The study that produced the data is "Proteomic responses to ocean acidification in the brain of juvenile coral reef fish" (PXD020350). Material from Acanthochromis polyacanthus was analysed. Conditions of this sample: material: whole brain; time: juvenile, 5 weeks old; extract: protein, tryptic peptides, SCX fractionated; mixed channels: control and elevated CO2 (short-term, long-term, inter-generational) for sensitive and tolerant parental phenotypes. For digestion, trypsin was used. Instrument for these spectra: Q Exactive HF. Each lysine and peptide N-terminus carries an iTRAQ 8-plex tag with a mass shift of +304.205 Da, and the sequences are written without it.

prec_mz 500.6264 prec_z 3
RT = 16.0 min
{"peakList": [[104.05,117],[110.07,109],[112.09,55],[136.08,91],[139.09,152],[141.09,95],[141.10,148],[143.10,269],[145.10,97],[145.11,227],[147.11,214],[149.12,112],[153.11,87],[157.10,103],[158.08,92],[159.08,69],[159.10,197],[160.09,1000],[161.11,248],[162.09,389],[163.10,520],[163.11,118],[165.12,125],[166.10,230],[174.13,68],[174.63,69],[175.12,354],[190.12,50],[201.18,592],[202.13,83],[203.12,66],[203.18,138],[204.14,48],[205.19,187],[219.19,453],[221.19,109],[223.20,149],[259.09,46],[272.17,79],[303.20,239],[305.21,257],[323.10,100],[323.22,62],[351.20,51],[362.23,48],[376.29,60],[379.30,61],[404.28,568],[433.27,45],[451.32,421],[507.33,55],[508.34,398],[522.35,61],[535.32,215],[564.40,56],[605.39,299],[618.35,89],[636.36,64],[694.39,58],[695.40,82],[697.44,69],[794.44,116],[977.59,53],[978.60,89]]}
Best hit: VMTTGTPGK - 99%
Error: -4.3 ppm; Share of listed intensity explained: 26%; Bond coverage: 7 of 8; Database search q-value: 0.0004; Order taken from the database: T4-G5
Assigned peaks: [(104.05, "immonium M"), (303.20, "y3(2+)"), (305.21, "intact tag"), (376.29, "a1"), (404.28, "b1"), (451.32, "y1"), (508.34, "y2"), (535.32, "b2"), (605.39, "y3"), (618.35, "b3-18"), (636.36, "b3"), (794.44, "b5")]